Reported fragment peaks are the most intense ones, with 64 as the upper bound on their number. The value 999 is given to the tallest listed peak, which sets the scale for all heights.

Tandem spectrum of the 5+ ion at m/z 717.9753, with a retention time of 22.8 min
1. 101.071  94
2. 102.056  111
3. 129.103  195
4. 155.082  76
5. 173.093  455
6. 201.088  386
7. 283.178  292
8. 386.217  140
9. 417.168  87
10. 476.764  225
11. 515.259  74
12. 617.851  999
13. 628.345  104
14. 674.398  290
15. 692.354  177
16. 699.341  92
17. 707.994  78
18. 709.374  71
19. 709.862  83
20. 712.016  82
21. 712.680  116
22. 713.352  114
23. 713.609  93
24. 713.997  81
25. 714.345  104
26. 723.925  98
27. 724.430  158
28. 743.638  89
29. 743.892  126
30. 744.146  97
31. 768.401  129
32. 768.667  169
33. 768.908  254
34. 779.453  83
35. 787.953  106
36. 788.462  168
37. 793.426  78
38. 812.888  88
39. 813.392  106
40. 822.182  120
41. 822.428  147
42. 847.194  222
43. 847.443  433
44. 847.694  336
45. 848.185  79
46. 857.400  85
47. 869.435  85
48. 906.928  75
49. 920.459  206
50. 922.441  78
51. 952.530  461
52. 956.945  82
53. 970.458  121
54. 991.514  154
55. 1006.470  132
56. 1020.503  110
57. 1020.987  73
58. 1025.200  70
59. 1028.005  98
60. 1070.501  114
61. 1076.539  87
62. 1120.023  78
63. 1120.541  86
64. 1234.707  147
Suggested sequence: AETDVVTISHHHFDHDAVQVLPGKPQVIEGPGR
Confidence in the match: 0.90
Also possible: none
Mods: none
Chemical formula: C158H245N47O49
Calculated mass: 3584.8124 Da
Explained intensity: 50%
Cleavages seen: 11 of 32
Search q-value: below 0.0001
Protein: Beta-lactamase superfamily domain protein (DEACI_2093, A0A8S0XBM9)
Position in protein: 37-69
Observed mass: 3584.840 Da
Order not shown by the fragments: A1-E2, T3-D4, V5-A17, P22-K24, P25-V27, G30-R33
Explained peaks: 101.071: Q immonium | 102.056: E immonium | 155.082: internal PG | 173.093: a2 | 201.088: b2 | 283.178: internal PGK | 386.217: y4 | 417.168: b4 | 476.764: y9++ | 515.259: y5 | 617.851: y12++ | 628.345: y6 | 674.398: y13++ | 713.997: b19+++ | 723.925: y14++ | 724.430: y14++ 13C | 779.453: y15-NH3++ | 787.953: y15++ | 788.462: y15++ 13C | 952.530: y9 | 956.945: b17++ | 1006.470: b18++ | 1070.501: b19++ | 1120.023: b20++ | 1234.707: y12

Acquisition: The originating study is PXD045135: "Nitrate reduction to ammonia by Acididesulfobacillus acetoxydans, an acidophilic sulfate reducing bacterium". Organism(s): Acididesulfobacillus acetoxydans. Experimental condition: strain: DSM 29876; material: cells; medium: anoxic basal medium with glycerol and yeast extract; time: mid-exponential phase; treatment: nitrate as electron acceptor (20 mM nitrate). Digestion protease: trypsin. Recorded with HCD fragmentation (instrument: Orbitrap Exploris 480).